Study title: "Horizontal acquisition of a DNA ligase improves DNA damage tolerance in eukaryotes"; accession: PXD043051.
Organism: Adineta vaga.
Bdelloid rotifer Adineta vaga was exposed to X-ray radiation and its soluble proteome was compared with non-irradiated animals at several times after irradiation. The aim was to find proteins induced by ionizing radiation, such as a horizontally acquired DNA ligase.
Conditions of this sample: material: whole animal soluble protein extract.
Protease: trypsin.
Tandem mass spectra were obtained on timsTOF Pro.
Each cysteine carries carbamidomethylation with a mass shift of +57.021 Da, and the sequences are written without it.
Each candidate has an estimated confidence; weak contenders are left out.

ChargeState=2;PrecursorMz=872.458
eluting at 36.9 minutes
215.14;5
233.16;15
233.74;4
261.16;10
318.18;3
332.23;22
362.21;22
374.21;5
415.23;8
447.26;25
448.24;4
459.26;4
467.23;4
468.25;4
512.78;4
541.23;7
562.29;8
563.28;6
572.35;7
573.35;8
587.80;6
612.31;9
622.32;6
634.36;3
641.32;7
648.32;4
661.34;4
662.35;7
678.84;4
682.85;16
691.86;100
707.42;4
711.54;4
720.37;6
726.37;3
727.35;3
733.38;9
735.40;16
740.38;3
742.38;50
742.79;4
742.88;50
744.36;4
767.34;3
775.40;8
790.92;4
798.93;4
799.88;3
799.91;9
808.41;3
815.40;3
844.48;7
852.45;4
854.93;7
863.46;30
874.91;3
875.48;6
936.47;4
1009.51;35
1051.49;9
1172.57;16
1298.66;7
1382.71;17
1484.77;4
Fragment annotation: 332.23 y3 +KGK | 447.26 y4 +D | 562.29 y5 +D | 661.34 y6 +V | 775.40 y7 +N | 1009.51 y9 +HP | 1172.57 y10 +Y | 1382.71 y12 +PI | 691.86 y12^2 | 742.38 y13^2 +T | 798.93 y14^2 +I | 261.16 b2 +FI | 362.21 b3 +T | 459.26 b4 +P | 572.35 b5 +I | 735.40 b6 +Y | 682.85 y12-18^2 | 733.38 y13-18^2 | 233.16 a2 | 707.42 a6 | 863.46 precursor-18^2 | 215.14 int(IT) | 374.21 int(PIY) | 541.23 int(PNVDD) | 742.88 y13^2 M+1
Match: FITPIYHPNVDDKGK - near certain
PTMs: none
Monoisotopic mass: 1742.8992 Da
Order not fixed by the main ion series: H7-P8, K13-K15